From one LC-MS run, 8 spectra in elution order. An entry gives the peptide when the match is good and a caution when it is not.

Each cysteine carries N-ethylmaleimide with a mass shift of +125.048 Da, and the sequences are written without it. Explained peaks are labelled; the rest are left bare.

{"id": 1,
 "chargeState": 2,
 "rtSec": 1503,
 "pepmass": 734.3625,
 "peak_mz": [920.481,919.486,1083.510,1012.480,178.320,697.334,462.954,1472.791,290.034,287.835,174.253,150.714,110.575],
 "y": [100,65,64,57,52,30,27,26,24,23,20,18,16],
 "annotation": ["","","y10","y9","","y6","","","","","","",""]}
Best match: VGEVASEVGQAHER
Estimated confidence: low, 60%

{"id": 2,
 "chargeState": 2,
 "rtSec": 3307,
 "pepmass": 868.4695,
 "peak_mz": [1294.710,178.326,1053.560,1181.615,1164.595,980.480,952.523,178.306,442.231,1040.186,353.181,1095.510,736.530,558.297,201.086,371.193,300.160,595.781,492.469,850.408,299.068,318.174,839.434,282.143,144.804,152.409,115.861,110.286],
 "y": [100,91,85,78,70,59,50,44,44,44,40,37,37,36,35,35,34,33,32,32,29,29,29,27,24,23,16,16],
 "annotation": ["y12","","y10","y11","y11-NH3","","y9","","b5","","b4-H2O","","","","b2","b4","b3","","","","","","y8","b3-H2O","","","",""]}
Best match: EAVAALQTLQAHADVAK
Estimated confidence: high, 99%

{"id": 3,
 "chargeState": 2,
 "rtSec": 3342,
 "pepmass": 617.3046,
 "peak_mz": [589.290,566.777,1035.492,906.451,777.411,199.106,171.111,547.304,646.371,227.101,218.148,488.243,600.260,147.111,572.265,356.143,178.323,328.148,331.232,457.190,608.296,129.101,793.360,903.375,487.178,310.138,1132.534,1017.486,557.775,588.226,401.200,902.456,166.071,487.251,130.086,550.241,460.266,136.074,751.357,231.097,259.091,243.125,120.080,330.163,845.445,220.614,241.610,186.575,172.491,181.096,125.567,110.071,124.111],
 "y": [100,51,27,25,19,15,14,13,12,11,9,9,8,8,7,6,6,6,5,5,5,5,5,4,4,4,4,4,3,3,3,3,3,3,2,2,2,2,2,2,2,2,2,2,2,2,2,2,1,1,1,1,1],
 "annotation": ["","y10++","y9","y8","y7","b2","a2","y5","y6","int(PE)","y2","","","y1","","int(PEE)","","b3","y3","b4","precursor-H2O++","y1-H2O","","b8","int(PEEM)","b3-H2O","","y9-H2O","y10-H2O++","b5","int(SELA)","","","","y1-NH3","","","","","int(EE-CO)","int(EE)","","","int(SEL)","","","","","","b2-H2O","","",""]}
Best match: TPEEMVSELAK
Estimated confidence: high, 99%

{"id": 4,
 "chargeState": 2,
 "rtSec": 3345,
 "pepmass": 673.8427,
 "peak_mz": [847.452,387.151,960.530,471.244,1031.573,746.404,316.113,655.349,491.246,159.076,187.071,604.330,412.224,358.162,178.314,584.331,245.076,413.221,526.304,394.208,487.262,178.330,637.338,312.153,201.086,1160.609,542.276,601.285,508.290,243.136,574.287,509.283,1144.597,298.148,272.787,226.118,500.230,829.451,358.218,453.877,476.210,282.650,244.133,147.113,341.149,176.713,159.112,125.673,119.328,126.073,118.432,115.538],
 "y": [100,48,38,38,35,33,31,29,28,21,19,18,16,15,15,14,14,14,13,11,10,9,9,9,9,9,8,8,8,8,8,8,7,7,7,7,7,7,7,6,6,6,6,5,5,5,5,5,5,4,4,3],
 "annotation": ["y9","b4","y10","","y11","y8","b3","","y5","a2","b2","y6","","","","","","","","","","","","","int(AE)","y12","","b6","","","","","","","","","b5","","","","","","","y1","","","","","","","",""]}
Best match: DAEAITAAIGSAEK
Estimated confidence: high, 99%

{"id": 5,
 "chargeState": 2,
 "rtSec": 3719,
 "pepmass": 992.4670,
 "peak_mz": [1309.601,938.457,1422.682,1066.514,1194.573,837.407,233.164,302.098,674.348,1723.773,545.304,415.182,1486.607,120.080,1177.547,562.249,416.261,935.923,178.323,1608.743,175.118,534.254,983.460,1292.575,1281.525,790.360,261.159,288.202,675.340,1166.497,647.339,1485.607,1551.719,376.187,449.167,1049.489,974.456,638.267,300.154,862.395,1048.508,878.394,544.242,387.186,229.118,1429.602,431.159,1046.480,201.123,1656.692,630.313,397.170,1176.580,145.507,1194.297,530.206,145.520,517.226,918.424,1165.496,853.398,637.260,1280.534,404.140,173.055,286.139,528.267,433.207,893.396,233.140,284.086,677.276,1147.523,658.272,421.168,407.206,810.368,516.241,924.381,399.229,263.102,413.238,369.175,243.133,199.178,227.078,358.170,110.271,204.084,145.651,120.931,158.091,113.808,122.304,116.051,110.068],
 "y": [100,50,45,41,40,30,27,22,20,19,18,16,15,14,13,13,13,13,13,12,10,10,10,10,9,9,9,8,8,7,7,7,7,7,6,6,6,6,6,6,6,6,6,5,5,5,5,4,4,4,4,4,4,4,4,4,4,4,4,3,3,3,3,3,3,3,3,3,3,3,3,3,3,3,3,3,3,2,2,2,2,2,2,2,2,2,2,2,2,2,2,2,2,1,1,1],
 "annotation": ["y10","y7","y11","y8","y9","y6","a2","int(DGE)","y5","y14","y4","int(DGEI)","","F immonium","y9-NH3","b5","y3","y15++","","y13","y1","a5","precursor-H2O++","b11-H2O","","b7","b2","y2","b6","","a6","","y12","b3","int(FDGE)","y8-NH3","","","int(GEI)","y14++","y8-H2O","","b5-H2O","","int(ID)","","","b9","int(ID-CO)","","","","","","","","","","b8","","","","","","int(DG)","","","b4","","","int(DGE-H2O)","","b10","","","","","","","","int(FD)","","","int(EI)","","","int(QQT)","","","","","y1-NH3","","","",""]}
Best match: LFDGEIDQQTYEEQLR
Estimated confidence: high, 99%

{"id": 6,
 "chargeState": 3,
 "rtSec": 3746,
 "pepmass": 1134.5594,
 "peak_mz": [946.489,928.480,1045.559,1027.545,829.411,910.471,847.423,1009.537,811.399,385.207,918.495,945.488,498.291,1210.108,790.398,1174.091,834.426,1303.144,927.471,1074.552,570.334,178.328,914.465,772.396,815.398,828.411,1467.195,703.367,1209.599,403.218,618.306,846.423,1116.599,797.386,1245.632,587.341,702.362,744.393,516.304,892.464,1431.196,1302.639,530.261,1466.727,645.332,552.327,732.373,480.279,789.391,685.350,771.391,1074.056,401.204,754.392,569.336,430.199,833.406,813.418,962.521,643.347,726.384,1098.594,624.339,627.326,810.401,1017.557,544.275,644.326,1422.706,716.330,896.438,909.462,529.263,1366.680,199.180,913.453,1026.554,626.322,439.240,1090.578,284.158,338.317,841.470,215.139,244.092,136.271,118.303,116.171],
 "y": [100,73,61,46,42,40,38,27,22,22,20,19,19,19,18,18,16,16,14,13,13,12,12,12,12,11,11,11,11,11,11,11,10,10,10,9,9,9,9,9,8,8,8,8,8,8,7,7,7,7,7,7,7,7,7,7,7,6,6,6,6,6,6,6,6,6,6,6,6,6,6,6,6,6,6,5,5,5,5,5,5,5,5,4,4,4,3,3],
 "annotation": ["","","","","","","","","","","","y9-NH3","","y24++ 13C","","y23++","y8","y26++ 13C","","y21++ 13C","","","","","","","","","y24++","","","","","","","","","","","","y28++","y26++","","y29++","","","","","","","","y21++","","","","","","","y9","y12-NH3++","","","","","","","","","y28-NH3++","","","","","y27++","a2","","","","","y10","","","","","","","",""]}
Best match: LLDQAEQDAAAEADLTNGDSALVQKPTATSTTR
Estimated confidence: fairly high, 90%

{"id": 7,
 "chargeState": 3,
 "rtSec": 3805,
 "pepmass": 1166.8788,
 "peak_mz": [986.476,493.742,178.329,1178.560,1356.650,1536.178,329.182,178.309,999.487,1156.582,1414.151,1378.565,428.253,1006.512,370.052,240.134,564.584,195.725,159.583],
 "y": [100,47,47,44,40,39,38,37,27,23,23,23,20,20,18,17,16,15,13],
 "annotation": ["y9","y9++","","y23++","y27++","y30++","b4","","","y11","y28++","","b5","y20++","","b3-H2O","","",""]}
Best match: GSIAVDEDGAEVDQTPVTDTGDVAGIPSAGHFSQR
Estimated confidence: low, 60%

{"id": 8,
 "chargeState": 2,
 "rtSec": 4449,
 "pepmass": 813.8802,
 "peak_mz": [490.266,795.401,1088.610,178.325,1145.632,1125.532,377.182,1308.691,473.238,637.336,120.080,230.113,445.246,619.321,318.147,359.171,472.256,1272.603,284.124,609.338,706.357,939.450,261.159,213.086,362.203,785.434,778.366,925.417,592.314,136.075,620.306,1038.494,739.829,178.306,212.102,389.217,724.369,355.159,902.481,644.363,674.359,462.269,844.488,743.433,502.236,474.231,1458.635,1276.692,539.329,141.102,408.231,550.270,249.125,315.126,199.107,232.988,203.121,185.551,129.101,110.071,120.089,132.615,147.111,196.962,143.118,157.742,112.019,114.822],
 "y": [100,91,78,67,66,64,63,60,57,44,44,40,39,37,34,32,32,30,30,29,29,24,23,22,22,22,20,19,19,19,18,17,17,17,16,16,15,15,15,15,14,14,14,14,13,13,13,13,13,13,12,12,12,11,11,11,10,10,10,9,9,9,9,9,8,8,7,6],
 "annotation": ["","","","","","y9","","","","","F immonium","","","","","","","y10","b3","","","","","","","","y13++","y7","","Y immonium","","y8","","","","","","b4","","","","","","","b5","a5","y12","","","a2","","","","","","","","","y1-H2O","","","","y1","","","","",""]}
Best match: APDAFSLLDEEEYK
Estimated confidence: high, 99%

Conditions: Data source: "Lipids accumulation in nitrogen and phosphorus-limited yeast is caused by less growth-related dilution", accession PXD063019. Organisms in this study: Yarrowia lipolytica and Rhodotorula toruloides. Proteolytic enzyme: trypsin. Fragmentation | HCD.